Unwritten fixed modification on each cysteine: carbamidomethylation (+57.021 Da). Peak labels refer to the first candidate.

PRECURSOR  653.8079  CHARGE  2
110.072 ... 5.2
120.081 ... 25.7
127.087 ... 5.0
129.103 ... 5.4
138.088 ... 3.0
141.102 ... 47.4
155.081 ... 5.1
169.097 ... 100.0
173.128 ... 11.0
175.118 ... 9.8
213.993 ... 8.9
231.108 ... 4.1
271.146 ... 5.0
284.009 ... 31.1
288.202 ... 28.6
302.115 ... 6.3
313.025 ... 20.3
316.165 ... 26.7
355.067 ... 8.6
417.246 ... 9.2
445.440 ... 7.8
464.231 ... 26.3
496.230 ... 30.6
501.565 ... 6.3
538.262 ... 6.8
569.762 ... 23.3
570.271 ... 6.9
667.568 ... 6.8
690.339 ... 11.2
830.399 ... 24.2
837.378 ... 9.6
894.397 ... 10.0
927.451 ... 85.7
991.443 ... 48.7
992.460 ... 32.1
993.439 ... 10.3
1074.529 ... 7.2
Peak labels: b2+ 169.097; y9-CH4SO+ 927.451; y9+ 991.443; a2+ 141.102; y9++ 496.230; y2+ 288.202; b3+ 316.165; y9-CH4SO++ 464.231; imm. F 120.081; y8-CH4SO+ 830.399; y10++ 569.762; y6+ 690.339; y8+ 894.397; y1+ 175.118; y7+ 837.378; y3+ 417.246; int(PGM[Oxidation]) 302.115; int(PG) 155.081; int(PG-CO) 127.087
Best hit: PAFPGM[Oxidation]GSEELR (0.99)
Modifications: oxidation on M6
Precursor mass error: -0.8 ppm
Share of listed intensity explained: 74%
Bond coverage: 8 of 11
Observed mass: 1305.601 Da

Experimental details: The biological source of the sample is Homo sapiens. For these spectra the fragmentation method was HCD.